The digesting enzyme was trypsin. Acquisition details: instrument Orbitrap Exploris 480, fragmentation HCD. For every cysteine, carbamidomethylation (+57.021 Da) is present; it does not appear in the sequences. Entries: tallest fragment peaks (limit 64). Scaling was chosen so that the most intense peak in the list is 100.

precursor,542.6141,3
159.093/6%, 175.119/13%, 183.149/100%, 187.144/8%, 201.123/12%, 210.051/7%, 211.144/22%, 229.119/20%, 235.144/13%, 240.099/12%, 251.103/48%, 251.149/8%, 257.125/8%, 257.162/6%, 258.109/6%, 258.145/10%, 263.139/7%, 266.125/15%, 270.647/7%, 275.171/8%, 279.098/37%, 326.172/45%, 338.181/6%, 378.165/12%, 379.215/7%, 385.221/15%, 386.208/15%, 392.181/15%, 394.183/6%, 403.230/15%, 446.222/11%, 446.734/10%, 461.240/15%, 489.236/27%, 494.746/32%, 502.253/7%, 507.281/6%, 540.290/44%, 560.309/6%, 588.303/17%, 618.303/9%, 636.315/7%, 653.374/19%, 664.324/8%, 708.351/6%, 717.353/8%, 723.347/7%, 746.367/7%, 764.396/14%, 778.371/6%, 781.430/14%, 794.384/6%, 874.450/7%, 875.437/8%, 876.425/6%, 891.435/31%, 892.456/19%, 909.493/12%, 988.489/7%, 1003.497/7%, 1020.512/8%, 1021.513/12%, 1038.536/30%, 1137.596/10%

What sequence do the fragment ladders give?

The uncharged mass of the precursor at m/z 542.6141 (3+) is 1624.820 Da.

y series (read from the C-terminus; start 19.018, water plus a proton):
y2 275.171: +256.153 = a gap (could be K + Q, in either order)
y3 403.230: +128.059 = Q
y4 540.290: +137.060 = H
y5 653.374: +113.084 = L/I
y6 781.430: +128.056 = Q
y7 909.493: +128.063 = Q
y8 1038.536: +129.043 = E
y9 1137.596: +99.060 = V
Gap between the last y ion and the whole peptide (MH+): 488.23 = unidentified residues

Beginning at a proton (1.007), read the b ions from the N-terminus:
b2 211.144: +210.137 = a gap (could be L/I + P, in either order)
b3 326.172: +115.028 = D
b4 489.236: +163.064 = Y
b5 588.303: +99.067 = V
b6 717.353: +129.050 = E

Combined: [gap 210.137]DYVEQQLHQ[gap 256.153]. These steps give only the mass of each gap. Any L could be I.

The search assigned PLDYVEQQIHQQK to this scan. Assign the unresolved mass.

210.137: PL, 210.137 by calculation
256.153: QK, 256.154 by calculation
Peptide mass: 1624.821 Da (calculated).

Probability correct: 99%
Explained peaks: 183.149 [a(2)] | 201.123 [int. LD-CO] | 211.144 [b(2)] | 229.119 [int. LD] | 235.144 [int. YV-CO] | 240.099 [int. EQ-H2O] | 251.103 [int. DY-CO] | 251.149 [int. IH] | 257.125 [int. QQ] | 257.162 [y(2)-H2O] | 258.109 [int. EQ] | 258.145 [y(2)-NH3] | 263.139 [int. YV] | 266.125 [int. HQ] | 270.647 [y(4)^2] | 275.171 [y(2)] | 279.098 [int. DY] | 326.172 [b(3)] | 378.165 [int. DYV] | 385.221 [y(3)-H2O] | 386.208 [y(3)-NH3] | 392.181 [int. LDY] | 394.183 [int. HQQ] | 403.230 [y(3)] | 446.734 [y(7)-NH3^2] | 461.240 [a(4)] | 489.236 [b(4)] | 540.290 [y(4)] | 560.309 [a(5)] | 588.303 [b(5)] | 653.374 [y(5)] | 708.351 [y(11)^2] | 717.353 [b(6)] | 781.430 [y(6)] | 892.456 [y(7)-NH3] | 909.493 [y(7)] | 1021.513 [y(8)-NH3] | 1038.536 [y(8)] | 1137.596 [y(9)]